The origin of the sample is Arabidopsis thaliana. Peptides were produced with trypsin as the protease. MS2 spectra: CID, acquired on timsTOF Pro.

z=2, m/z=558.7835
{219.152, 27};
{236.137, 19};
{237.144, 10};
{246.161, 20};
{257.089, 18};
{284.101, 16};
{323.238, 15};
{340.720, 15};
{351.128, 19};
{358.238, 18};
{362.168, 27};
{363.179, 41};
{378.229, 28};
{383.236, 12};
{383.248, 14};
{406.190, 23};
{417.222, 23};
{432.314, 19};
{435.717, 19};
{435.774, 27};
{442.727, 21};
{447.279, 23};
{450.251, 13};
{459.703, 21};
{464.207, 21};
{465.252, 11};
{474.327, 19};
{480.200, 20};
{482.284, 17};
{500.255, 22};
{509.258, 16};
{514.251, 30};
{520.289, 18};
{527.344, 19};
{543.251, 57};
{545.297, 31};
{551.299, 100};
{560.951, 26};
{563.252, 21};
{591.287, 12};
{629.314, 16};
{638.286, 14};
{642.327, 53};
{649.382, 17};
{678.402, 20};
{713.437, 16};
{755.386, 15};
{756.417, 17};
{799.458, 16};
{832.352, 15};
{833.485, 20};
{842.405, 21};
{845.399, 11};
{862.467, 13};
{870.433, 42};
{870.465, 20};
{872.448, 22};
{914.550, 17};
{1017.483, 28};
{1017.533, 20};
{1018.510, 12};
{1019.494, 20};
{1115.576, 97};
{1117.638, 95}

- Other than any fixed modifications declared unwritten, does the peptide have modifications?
  Yes: carbamidomethylation on C7.

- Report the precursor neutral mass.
  Computed: 1115.552 Da. Method: (m/z − 1.00728) × 2.

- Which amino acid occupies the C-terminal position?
  Arginine [R].

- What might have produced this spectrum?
  VFDIVHC[+57.0215]AR [high, 99%]

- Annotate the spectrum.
  y2 (246.161); y3 (406.190); y4 (543.251); y5 (642.327); y6 (755.386); y7 (870.433); y7^2 (435.717); y8 (1017.483); y8^2 (509.258); b3 (362.168); y8-H2O^2 (500.255); a2 (219.152)